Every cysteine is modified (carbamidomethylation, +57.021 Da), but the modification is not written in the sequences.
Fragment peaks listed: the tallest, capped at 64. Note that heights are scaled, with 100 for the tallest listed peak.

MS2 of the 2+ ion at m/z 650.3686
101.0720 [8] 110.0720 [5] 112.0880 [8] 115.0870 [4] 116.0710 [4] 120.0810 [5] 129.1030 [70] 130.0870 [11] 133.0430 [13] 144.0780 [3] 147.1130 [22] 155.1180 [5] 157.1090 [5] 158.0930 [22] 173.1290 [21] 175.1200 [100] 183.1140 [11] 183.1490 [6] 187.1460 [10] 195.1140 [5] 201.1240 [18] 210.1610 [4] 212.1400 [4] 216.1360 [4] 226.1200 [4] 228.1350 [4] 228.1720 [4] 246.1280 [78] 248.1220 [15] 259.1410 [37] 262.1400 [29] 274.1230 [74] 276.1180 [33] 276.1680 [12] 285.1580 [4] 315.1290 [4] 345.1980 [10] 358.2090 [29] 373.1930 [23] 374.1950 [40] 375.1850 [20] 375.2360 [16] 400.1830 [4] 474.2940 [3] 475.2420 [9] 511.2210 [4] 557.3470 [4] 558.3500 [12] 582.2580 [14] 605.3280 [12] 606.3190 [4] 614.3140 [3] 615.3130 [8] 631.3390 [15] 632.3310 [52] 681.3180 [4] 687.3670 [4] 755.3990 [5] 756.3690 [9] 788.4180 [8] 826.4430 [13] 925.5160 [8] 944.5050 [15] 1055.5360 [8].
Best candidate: KVQGVDQAVIDK (90%)
Monoisotopic mass: 1298.7194 Da; Mass error: +2.5 ppm; Share of listed intensity explained: 20%; Residues the ladder does not order: K1-V2, G4-V5, D6-Q7
Interpreted peaks: 101.0720: Q immonium, 129.1030: y1-H2O, 130.0870: y1-NH3, 147.1130: y1, 210.1610: b2-H2O, 228.1720: b2, 262.1400: y2, 474.2940: y4, 755.3990: b7, 788.4180: y7, 826.4430: b8, 925.5160: b9, 944.5050: y9, 1055.5360: y10-NH3

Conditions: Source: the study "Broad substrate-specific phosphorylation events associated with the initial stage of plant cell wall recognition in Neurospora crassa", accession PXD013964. The sample was prepared from Neurospora crassa. The proteins were cleaved with trypsin. Source instrument: Q Exactive.